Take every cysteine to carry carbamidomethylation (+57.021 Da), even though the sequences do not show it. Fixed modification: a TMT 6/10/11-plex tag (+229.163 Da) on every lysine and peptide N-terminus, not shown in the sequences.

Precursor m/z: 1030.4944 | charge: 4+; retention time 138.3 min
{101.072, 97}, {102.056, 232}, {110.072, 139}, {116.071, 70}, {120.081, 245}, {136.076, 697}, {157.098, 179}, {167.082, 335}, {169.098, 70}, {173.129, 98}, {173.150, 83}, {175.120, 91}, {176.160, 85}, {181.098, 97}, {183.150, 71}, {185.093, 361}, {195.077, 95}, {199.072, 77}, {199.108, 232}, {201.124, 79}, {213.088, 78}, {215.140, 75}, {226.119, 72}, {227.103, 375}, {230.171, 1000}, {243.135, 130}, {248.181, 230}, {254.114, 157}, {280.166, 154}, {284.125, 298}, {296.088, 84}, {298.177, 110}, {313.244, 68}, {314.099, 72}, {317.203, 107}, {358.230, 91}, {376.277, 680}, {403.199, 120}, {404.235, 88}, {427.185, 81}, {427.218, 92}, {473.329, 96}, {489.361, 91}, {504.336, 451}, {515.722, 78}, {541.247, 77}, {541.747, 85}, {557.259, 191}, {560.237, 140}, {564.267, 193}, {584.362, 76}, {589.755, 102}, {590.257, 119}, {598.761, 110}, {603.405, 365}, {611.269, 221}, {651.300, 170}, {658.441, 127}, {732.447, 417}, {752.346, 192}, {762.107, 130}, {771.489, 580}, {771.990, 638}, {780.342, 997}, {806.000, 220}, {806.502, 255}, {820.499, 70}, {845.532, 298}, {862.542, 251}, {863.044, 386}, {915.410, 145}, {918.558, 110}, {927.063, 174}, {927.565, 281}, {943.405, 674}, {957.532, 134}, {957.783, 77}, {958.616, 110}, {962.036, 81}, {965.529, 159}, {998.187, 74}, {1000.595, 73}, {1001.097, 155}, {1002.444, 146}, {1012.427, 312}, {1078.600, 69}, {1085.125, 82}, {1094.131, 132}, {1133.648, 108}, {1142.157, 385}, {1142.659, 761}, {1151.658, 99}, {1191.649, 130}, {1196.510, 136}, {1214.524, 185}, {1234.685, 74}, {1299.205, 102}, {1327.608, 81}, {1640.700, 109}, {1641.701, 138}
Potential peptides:
#1 SSCSEYSPSIES(+79.97)DPEGFEIS(+79.97)PEKIIEVQK: moderate
#2 SSCSEYS(+79.97)PSIESDPEGFEIS(+79.97)PEKIIEVQK: very low
#3 SSCSEYSPS(+79.97)IESDPEGFEIS(+79.97)PEKIIEVQK: very low
Localization is not certain.
From protein: Protein piccolo (Pclo, Q9QYX7)
Residues: 1789-1817
Measured neutral mass: 4117.948 Da
Explained peaks (best match):
  101.072 immonium Q
  102.056 immonium E
  120.081 immonium F
  136.076 immonium Y
  157.098 internal-SP-CO
  167.082 internal-SP-H2O
  173.129 internal-SI-CO
  185.093 internal-SP
  199.108 internal-PE-CO
  201.124 internal-SI
  213.088 internal-DP
  215.140 internal-IE-CO
  227.103 internal-PE
  230.171 intact tag
  243.135 internal-IE
  280.166 internal-PSI-H2O
  284.125 internal-PEG
  298.177 internal-PSI
  317.203 b1
  376.277 y1
  404.235 b2
  427.218 internal-PSIE
  504.336 y2
  560.237 internal-PEGFE
  564.267 b3
  584.362 internal-PEK
  603.405 y3
  651.300 b4
  658.441 y7++
  732.447 y4
  752.346 a5
  771.489 y9++
  771.990 y9++ iso1
  780.342 b5
  806.000 y10-H3PO4++
  806.502 y10-H3PO4++ iso1
  845.532 y5
  862.542 y11-H3PO4++
  863.044 y11-H3PO4++ iso1
  915.410 a6
  927.063 y12-H3PO4++
  927.565 y12-H3PO4++ iso1
  943.405 b6
  958.616 y6
  1000.595 y13-H3PO4++
  1001.097 y13-H3PO4++ iso1
  1012.427 b7-H2O
  1142.157 y16-H3PO4++
  1142.659 y16-H3PO4++ iso1
  1196.510 b9-H2O
  1214.524 b9
  1327.608 b10
  1640.700 b13-H3PO4
  1641.701 b13-H3PO4 iso1

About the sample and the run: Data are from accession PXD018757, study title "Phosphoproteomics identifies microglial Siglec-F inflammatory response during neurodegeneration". Sample origin: Mus musculus. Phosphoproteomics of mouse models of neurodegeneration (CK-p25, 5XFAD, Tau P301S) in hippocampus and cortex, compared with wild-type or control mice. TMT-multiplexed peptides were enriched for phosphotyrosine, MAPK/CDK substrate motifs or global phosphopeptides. Experimental condition: method: TMT labelled, phosphopeptide enrichment, LC-MS/MS. Protease used: trypsin. MS2 fragmentation method: HCD.